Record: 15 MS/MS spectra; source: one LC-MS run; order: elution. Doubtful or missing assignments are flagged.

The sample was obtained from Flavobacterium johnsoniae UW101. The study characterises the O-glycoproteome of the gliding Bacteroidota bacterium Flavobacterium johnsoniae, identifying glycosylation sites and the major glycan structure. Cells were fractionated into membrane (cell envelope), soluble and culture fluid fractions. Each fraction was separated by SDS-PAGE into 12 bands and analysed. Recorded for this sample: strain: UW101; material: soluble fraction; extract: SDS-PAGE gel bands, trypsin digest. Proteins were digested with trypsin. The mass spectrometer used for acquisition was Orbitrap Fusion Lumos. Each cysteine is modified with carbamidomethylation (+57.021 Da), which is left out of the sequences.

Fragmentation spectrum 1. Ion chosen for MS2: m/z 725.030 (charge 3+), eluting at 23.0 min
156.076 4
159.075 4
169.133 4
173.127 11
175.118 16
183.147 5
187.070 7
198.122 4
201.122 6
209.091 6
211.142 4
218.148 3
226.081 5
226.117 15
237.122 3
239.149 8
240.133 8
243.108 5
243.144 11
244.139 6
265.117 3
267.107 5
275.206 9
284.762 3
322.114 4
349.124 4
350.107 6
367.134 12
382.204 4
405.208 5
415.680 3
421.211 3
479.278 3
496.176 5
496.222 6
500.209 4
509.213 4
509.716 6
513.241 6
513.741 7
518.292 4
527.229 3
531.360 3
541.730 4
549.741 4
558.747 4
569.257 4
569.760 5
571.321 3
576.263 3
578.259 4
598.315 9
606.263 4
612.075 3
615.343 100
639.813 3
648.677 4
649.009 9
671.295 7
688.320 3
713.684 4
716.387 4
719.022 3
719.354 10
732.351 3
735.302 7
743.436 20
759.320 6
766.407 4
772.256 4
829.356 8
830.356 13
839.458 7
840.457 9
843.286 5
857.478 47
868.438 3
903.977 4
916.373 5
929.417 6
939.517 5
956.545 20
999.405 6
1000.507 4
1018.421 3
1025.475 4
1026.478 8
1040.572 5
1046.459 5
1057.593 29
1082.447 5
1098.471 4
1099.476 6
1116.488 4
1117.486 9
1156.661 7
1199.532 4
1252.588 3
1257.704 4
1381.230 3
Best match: N[+0.9840]NHEKEYTVTVNKPITER (confidence 0.65); NN[+0.9840]HEKEYTVTVNKPITER (confidence 0.30)
Too few site-determining ions to place the modification firmly.
Fragment annotation, assuming the first: internal TV-CO at 173.127; y1 at 175.118; internal PI-CO at 183.147; internal TV at 201.122; internal PI at 211.142; internal YT-CO at 237.122; internal NK at 243.144; internal YT at 265.117; internal HE at 267.107; b3-H2O at 349.124; b3-NH3 at 350.107; b3 at 367.134; y3 at 405.208; b4 at 496.176; b8-H2O++ at 500.209; b8++ at 509.213; y4 at 518.292; b9-H2O++ at 549.741; b9++ at 558.747; y5-NH3 at 598.315; b5-H2O at 606.263; y5 at 615.343; y16+++ at 648.677; precursor-H2O+++ at 719.022; precursor-NH3+++ at 719.354; b6-H2O at 735.302; y6 at 743.436; y13-H2O++ at 766.407; y14++ at 839.458; y7-NH3 at 840.457; y7 at 857.478; y15++ at 903.977; b7 at 916.373; y8-NH3 at 939.517; y8 at 956.545; b8-H2O at 999.405; y9-NH3 at 1040.572; y9 at 1057.593; b9-H2O at 1098.471; b9 at 1116.488; y10 at 1156.661; b10-H2O at 1199.532; y11 at 1257.704

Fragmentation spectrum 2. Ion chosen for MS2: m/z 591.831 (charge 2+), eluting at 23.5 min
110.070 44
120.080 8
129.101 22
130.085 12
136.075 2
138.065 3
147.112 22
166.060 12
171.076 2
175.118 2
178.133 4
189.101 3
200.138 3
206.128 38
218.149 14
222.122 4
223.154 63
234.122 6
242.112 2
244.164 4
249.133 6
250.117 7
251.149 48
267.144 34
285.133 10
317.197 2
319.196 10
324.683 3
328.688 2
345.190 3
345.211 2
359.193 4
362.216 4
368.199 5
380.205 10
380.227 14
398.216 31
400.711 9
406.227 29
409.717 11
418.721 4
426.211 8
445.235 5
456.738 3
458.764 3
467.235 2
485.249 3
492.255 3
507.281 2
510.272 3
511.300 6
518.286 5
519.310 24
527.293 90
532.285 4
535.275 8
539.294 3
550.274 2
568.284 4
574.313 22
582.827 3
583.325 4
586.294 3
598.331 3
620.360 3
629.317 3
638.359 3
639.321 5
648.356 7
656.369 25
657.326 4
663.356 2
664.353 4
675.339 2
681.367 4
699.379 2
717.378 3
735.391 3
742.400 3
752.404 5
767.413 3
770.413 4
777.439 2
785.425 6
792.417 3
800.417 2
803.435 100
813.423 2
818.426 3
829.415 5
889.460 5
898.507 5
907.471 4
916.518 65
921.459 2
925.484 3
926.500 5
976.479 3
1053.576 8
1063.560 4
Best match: LH[+15.9949]IFHLSTAK (confidence 0.75)
Fragment annotation: imm. H at 110.070; imm. F at 120.080; y1-H2O at 129.101; y1-NH3 at 130.085; y1 at 147.112; y2-H2O at 200.138; y2 at 218.149; internal HL-CO at 223.154; b2-H2O at 249.133; internal HL at 251.149; b2 at 267.144; internal FH at 285.133; y3 at 319.196; y6++ at 328.688; b3-H2O at 362.216; b3 at 380.227; internal IFH at 398.216; y4 at 406.227; y8++ at 458.764; internal FHLS at 485.249; internal IFHL at 511.300; y5 at 519.310; b4 at 527.293; precursor-H2O++ at 582.827; precursor-H2O++ isotope at 583.325; y6-H2O at 638.359; y6 at 656.369; b5 at 664.353; b6 at 777.439; y7-H2O at 785.425; y7 at 803.435; y8-H2O at 898.507; y8 at 916.518

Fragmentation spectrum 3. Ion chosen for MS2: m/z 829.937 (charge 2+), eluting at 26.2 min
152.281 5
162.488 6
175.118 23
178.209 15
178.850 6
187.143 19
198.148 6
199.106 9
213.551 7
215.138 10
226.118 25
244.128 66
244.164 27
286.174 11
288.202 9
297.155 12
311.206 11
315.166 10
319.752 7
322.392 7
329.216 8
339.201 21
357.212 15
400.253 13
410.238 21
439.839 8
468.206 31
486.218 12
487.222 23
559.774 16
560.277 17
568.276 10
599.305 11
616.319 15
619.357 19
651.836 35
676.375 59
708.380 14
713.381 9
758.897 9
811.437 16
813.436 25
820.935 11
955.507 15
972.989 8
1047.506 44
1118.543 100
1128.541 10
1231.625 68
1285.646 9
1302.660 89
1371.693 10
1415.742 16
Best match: AATIALAD[-18.0106]HHGPAYLR (confidence 0.90)
Backbone bonds with an ion: 11 of 15; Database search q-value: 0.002
Fragment annotation: y1 at 175.118; internal TI-CO at 187.143; internal TI at 215.138; b3-H2O at 226.118; b3 at 244.128; internal ATI at 286.174; y2 at 288.202; a4 at 329.216; b4-H2O at 339.201; b4 at 357.212; b5-H2O at 410.238; y10++ at 559.774; y10++ isotope at 560.277; y11++ at 616.319; y5 at 619.357; y12++ at 651.836; y6 at 676.375; y13++ at 708.380; y14++ at 758.897; y7 at 813.436; precursor-H2O++ at 820.935; y9 at 1047.506; y10 at 1118.543; y11 at 1231.625; y12-NH3 at 1285.646; y12 at 1302.660; y13 at 1415.742

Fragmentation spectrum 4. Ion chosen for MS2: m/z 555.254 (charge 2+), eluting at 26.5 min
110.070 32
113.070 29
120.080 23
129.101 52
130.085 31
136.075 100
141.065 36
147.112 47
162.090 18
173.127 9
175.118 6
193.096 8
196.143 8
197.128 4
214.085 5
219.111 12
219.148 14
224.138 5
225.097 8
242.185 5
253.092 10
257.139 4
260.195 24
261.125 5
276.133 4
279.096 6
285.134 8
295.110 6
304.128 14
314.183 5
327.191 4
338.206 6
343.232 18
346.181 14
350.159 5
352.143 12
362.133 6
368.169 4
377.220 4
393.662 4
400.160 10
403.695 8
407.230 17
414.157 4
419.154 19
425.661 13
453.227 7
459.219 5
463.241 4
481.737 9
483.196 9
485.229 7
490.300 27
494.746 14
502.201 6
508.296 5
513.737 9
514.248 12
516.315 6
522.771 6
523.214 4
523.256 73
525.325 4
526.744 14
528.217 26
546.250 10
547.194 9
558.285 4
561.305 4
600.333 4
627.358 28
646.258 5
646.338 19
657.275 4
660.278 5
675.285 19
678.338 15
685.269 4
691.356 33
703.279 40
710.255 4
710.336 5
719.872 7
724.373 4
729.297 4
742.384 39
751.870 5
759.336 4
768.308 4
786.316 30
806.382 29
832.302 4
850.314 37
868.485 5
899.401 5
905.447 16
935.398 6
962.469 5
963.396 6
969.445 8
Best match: [+26.0157]-GGYDHFM[+15.9949]LK (confidence 0.90)
Backbone bonds with an ion: 7 of 8; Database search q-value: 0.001
Fragment annotation: imm. H at 110.070; a2 at 113.070; imm. F at 120.080; y1-H2O at 129.101; y1-NH3 at 130.085; imm. Y at 136.075; b2 at 141.065; y1 at 147.112; internal DH-CO at 225.097; y2-H2O at 242.185; internal DH at 253.092; internal HF-CO at 257.139; y2 at 260.195; internal M[+15.9949]L at 261.125; a3 at 276.133; internal YD at 279.096; internal HF at 285.134; internal FM[+15.9949] at 295.110; b3 at 304.128; y5-CH4SO++ at 314.183; y3-CH4SO at 343.232; y5++ at 346.181; b6++ at 352.143; internal DHF at 400.160; y6++ at 403.695; y3 at 407.230; b4 at 419.154; b7++ at 425.661; y7-CH4SO++ at 453.227; y8-CH4SO++ at 481.737; y7++ at 485.229; y4-CH4SO at 490.300; y8++ at 513.737; precursor-CH4SO++ at 523.256; precursor-H2O++ at 546.250; internal DHFM[+15.9949] at 547.194; y5-CH4SO at 627.358; a6 at 675.285; b6-H2O at 685.269; y5 at 691.356; b6 at 703.279; y6-CH4SO at 742.384; b7-CH4SO at 786.316; y6 at 806.382; b7-H2O at 832.302; b7 at 850.314; b8-CH4SO at 899.401; y7-CH4SO at 905.447; a8 at 935.398; y8-CH4SO at 962.469; b8 at 963.396; y7 at 969.445

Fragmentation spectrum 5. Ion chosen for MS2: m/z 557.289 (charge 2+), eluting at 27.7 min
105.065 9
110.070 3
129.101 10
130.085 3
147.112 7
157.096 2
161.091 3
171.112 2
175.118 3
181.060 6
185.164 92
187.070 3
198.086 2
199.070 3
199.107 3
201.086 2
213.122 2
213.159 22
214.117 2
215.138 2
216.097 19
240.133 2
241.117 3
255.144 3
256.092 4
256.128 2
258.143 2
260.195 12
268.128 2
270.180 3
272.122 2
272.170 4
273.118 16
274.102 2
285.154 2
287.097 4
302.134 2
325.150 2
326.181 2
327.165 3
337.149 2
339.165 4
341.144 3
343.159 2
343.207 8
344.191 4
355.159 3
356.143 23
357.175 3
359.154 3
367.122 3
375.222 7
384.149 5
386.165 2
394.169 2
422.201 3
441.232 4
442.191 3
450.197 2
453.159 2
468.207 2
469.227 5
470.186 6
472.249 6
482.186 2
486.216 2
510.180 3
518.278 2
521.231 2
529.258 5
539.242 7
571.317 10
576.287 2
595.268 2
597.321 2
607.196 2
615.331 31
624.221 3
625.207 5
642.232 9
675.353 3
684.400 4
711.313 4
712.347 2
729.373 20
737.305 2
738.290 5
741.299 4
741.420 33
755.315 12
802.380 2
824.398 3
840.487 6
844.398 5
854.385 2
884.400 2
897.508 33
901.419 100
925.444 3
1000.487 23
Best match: IVGDNPE[+14.0157]DIK (confidence 0.90)
Backbone bonds with an ion: 9 of 9; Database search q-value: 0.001
Fragment annotation: y1-H2O at 129.101; y1-NH3 at 130.085; y1 at 147.112; internal VG at 157.096; a2 at 185.164; internal PE[+14.0157]-CO at 213.122; b2 at 213.159; internal PE[+14.0157] at 241.117; y2 at 260.195; b3 at 270.180; internal VGD at 272.122; internal GDN at 287.097; internal NPE[+14.0157]-H2O at 337.149; internal NPE[+14.0157] at 355.159; internal PE[+14.0157]D at 356.143; y3 at 375.222; internal GDNP at 384.149; internal VGDN at 386.165; internal PE[+14.0157]DI at 469.227; internal DNPE[+14.0157] at 470.186; y4 at 518.278; y5-H2O at 597.321; y5 at 615.331; y6-NH3 at 712.347; y6 at 729.373; y7 at 844.398; b8 at 854.385; y8-NH3 at 884.400; y8 at 901.419; y9 at 1000.487

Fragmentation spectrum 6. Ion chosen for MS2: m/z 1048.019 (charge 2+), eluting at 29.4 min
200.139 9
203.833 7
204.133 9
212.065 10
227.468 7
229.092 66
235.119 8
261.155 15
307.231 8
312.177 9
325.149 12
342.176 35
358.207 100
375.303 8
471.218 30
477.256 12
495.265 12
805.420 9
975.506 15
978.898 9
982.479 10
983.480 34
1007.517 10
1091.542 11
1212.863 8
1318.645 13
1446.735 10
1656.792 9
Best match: NNLEIKDIDHM[+15.9949]IFHPGGK as its M+1 isotope (confidence 0.85); NNLEIKDIDH[+15.9949]MIFHPGGK as its M+1 isotope (confidence 0.05)
Too few site-determining ions to place the modification firmly.
Backbone bonds with an ion: 7 of 17; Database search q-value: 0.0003
Fragment annotation, assuming the first: y2 at 204.133; b2-NH3 at 212.065; b2 at 229.092; internal HP at 235.119; y3 at 261.155; b3-NH3 at 325.149; b3 at 342.176; y4 at 358.207; b4 at 471.218; y5 at 495.265; y9-CH4SO at 975.506; y12-CH4SO at 1318.645; y13-CH4SO at 1446.735

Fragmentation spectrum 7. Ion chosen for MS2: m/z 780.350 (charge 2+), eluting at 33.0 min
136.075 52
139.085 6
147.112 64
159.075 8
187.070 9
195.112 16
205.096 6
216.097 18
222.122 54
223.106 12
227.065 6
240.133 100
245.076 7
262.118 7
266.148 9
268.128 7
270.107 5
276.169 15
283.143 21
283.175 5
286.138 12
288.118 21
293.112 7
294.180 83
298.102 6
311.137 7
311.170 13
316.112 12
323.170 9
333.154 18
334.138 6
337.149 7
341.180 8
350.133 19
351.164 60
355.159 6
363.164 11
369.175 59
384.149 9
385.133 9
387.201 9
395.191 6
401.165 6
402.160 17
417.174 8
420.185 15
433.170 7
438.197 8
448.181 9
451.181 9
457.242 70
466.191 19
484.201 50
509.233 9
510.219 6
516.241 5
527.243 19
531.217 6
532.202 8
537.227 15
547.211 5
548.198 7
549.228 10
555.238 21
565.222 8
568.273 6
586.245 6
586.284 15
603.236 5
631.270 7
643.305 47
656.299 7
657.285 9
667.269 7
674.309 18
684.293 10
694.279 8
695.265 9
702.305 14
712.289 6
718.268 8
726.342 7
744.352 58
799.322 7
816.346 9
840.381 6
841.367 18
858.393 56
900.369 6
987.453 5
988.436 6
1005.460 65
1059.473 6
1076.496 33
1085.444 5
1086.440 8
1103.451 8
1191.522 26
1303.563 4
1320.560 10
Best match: [+26.0157]-GDAVNFSEEQYFK (confidence 0.35)
Fragment annotation: imm. Y at 136.075; y1 at 147.112; b3 at 270.107; y2-H2O at 276.169; internal DAV at 286.138; y2 at 294.180; a4 at 341.180; b4-H2O at 351.164; b4 at 369.175; y3 at 457.242; b5-NH3 at 466.191; y4-NH3 at 568.273; y8-H2O at 1059.473; b10-H2O at 1085.444; b10-NH3 at 1086.440; b10 at 1103.451; y9 at 1191.522

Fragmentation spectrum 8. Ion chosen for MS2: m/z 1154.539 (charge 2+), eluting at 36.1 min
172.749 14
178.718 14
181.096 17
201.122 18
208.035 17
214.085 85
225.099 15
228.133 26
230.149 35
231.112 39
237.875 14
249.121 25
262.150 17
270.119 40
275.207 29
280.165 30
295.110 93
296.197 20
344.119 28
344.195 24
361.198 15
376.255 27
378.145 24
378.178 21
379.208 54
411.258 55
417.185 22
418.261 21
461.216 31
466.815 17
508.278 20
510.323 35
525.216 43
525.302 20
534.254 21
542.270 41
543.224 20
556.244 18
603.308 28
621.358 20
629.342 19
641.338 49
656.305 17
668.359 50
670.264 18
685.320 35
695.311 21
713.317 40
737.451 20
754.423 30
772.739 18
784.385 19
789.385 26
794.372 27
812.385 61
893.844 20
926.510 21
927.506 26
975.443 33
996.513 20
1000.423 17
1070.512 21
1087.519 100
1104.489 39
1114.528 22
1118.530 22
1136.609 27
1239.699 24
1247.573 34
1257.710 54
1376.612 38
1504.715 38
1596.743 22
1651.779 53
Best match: FM[+15.9949]FTIFKEEFSTDYETKK as its M+1 isotope (confidence 0.99)
Backbone bonds with an ion: 10 of 17; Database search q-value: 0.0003
Fragment annotation: b2-CH4SO at 231.112; y2 at 275.207; b2 at 295.110; y3 at 376.255; b3-CH4SO at 378.178; b4-H2O at 525.216; internal FKEE at 534.254; b4 at 543.224; b5 at 656.305; y5 at 668.359; b8-CH4SO at 996.513; y9 at 1118.530; y10 at 1247.573; y11 at 1376.612; y12 at 1504.715; y13 at 1651.779

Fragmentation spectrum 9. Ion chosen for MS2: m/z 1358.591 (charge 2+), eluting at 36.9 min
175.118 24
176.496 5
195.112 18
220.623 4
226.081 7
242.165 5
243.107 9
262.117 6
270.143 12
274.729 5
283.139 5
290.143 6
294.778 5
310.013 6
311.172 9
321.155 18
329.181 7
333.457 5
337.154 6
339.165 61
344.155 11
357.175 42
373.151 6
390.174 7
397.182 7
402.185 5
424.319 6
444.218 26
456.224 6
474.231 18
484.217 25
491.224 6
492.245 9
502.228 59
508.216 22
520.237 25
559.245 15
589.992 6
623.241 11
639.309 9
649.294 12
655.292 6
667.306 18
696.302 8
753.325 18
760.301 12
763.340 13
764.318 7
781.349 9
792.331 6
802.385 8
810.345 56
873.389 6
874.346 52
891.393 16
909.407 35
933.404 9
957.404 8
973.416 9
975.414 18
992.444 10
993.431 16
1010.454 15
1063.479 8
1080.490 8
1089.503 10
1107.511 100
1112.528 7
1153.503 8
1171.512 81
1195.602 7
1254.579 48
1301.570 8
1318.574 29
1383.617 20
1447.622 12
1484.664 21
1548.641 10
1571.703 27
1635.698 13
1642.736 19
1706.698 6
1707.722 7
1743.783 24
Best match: [+42.0106]-LGGSYFNQTASTEFPTVGGHDAM[+15.9949]DR (confidence 0.90)
Backbone bonds with an ion: 19 of 24; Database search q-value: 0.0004
Fragment annotation: y1 at 175.118; b2-H2O at 195.112; internal NQ at 243.107; internal FN at 262.117; b3 at 270.143; y2 at 290.143; a4 at 329.181; b4-H2O at 339.165; internal NQT at 344.155; b4 at 357.175; internal FNQ at 390.174; y4-CH4SO at 444.218; internal FNQT at 491.224; a5 at 492.245; b5-H2O at 502.228; y4 at 508.216; b5 at 520.237; y5-CH4SO at 559.245; y5 at 623.241; a6 at 639.309; b6-H2O at 649.294; b6 at 667.306; y6-CH4SO at 696.302; y7-CH4SO at 753.325; y6 at 760.301; b7-H2O at 763.340; b7-NH3 at 764.318; b7 at 781.349; y8-CH4SO at 810.345; y8 at 874.346; b8-H2O at 891.393; b8 at 909.407; y9 at 973.416; b9-H2O at 992.444; b9-NH3 at 993.431; b9 at 1010.454; b10-H2O at 1063.479; y11-CH4SO at 1107.511; y11-H2O at 1153.503; y11 at 1171.512; y12-CH4SO at 1254.579; y12 at 1318.574; y13-CH4SO at 1383.617; y13 at 1447.622; y14-CH4SO at 1484.664; y15-CH4SO at 1571.703; y15 at 1635.698; b15 at 1642.736; b16 at 1743.783

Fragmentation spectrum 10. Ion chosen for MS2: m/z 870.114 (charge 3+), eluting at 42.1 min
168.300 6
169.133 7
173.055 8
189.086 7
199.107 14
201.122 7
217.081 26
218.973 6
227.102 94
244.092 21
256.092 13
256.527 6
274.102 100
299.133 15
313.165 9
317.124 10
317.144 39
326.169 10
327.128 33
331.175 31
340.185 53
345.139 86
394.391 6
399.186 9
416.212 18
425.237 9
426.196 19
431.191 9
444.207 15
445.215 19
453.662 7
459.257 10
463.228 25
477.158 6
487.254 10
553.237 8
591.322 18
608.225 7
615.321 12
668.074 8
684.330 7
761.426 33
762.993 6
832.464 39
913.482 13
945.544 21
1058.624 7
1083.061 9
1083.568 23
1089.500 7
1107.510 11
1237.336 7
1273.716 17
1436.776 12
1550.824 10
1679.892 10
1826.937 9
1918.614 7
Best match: TDGAVPEIFGANYNTLLAGIKNW[+15.9949]K (confidence 0.75)
Fragment annotation: internal DG at 173.055; a2 at 189.086; internal PE-CO at 199.107; b2 at 217.081; internal PE at 227.102; internal DGA at 244.092; b3-H2O at 256.092; b3 at 274.102; internal NW[+15.9949] at 317.124; a4 at 317.144; internal VPE at 326.169; b4-H2O at 327.128; y2-H2O at 331.175; internal PEI at 340.185; b4 at 345.139; a5 at 416.212; b5-H2O at 426.196; b5 at 444.207; y3-H2O at 445.215; y3 at 463.228; internal PEIF at 487.254; y4 at 591.322; y6 at 761.426; y7 at 832.464; y16++ at 913.482; y8 at 945.544; y9 at 1058.624; y19++ at 1083.061; y19++ isotope at 1083.568; y11 at 1273.716; y12 at 1436.776; y13 at 1550.824

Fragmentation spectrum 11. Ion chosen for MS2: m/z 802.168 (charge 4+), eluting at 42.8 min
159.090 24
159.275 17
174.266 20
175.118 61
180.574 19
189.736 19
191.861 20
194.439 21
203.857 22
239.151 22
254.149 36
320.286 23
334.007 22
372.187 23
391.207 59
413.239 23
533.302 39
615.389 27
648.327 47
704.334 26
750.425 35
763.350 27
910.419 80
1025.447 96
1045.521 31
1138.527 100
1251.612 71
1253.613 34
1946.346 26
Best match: [+26.0157]-INHPSEVLELDQKLNVVILDFDDEKTR (confidence 0.40)
Fragment annotation: y1 at 175.118; b2 at 254.149; internal DQK at 372.187; b3 at 391.207; y4 at 533.302; y5 at 648.327; b6 at 704.334; y6 at 763.350; y7 at 910.419; y8 at 1025.447; b9 at 1045.521; y9 at 1138.527; y10 at 1251.612

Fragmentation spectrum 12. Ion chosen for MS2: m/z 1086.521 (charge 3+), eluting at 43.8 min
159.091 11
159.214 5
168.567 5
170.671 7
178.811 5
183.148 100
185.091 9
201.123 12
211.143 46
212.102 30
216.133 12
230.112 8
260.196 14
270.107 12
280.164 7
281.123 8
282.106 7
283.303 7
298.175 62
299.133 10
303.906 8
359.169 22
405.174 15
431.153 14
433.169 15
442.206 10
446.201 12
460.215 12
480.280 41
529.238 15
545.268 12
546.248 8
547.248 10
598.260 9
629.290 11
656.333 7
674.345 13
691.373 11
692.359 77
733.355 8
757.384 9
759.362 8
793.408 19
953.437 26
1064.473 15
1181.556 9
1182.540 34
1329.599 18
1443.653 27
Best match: PISPNFTSVLSKDWEINFTQCTPN[+0.9840]GYLK (confidence 0.90)
Backbone bonds with an ion: 12 of 27; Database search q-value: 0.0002
Fragment annotation: imm. W at 159.091; a2 at 183.148; internal SP at 185.091; internal IS at 201.123; b2 at 211.143; internal PN at 212.102; internal SK at 216.133; internal TQ at 230.112; y2 at 260.196; internal PN[+0.9840]G at 270.107; b3-H2O at 280.164; internal SPN-H2O at 281.123; b3 at 298.175; internal SPN at 299.133; internal PNF at 359.169; internal DWE at 431.153; internal PN[+0.9840]GY at 433.169; internal SPNF at 446.201; internal PNFT at 460.215; y4 at 480.280; internal PNFTS at 547.248; b6 at 656.333; y6 at 692.359; b7 at 757.384; y7 at 793.408; y8 at 953.437; y9-NH3 at 1064.473; y10 at 1182.540; y11 at 1329.599; y12 at 1443.653

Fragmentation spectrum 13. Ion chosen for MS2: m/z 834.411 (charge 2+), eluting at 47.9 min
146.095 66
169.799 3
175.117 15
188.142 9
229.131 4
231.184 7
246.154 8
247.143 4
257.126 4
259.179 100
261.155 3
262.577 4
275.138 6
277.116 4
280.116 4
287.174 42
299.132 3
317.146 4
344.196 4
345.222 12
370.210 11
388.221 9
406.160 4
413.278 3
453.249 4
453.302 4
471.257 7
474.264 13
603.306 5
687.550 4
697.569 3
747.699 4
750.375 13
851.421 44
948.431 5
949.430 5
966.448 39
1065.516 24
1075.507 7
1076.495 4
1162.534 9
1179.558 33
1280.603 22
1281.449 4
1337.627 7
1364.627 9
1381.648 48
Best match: [+26.0157]-IFTTNVDTFEEVAR (confidence 0.75)
Fragment annotation: y1 at 175.117; y2-NH3 at 229.131; y2 at 246.154; a2 at 259.179; internal FE at 277.116; b2 at 287.174; internal TTN-H2O at 299.132; internal TTN at 317.146; y3 at 345.222; b3-H2O at 370.210; b3 at 388.221; internal FEE at 406.160; b4-H2O at 471.257; y4 at 474.264; b5 at 603.306; y6 at 750.375; y7 at 851.421; y8-H2O at 948.431; y8-H2O isotope at 949.430; y8 at 966.448; b9 at 1065.516; y10-NH3 at 1162.534; y10 at 1179.558; y11 at 1280.603; y12-NH3 at 1364.627; y12 at 1381.648

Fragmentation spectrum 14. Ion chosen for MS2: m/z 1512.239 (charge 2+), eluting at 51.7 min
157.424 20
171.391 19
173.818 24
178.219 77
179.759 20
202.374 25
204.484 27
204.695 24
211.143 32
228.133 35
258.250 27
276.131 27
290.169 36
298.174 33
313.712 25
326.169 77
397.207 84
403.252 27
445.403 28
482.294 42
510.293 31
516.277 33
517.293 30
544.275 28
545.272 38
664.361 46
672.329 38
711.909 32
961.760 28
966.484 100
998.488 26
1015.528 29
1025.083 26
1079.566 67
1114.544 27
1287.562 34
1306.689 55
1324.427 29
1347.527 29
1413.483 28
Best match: IPVEAFQNFDEEQAVNIISNTFNIE[+14.0157]K (confidence 0.40)
Fragment annotation: b2 at 211.143; y2 at 290.169; internal PVE at 326.169; internal PVEA at 397.207; y3 at 403.252; a5 at 482.294; b5 at 510.293; y4 at 517.293; internal PVEAF at 544.275; y5 at 664.361; internal PVEAFQ at 672.329; y8 at 966.484; y9 at 1079.566; y11 at 1306.689

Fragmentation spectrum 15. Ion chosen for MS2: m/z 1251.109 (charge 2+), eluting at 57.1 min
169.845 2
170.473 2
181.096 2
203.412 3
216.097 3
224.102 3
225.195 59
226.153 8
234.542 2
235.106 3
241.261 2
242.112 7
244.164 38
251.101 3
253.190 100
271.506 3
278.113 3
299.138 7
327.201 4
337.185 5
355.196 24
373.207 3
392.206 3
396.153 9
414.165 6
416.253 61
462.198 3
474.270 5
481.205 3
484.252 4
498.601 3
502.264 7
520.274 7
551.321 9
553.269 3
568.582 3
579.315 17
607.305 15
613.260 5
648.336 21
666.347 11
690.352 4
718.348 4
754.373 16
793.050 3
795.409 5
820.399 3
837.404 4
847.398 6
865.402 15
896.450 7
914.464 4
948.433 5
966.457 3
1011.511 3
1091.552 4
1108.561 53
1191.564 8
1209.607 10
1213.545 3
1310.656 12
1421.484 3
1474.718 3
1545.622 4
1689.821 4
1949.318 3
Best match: [+26.0157]-ILYYSFTNYTTPGSIFSFEPK (confidence 0.90)
Backbone bonds with an ion: 14 of 20; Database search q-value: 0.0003
Fragment annotation: internal TN at 216.097; internal PGS-H2O at 224.102; a2 at 225.195; y2-H2O at 226.153; internal SF at 235.106; internal PGS at 242.112; y2 at 244.164; internal YS at 251.101; b2 at 253.190; internal NY at 278.113; y3-H2O at 355.196; y3 at 373.207; internal YYS-H2O at 396.153; internal YYS at 414.165; b3 at 416.253; y4-H2O at 502.264; y4 at 520.274; a4 at 551.321; b4 at 579.315; y5 at 607.305; b5-H2O at 648.336; b5 at 666.347; y6 at 754.373; b6-H2O at 795.409; b7-H2O at 896.450; b7 at 914.464; y9 at 1011.511; y10 at 1108.561; b9 at 1191.564; y11 at 1209.607; y12 at 1310.656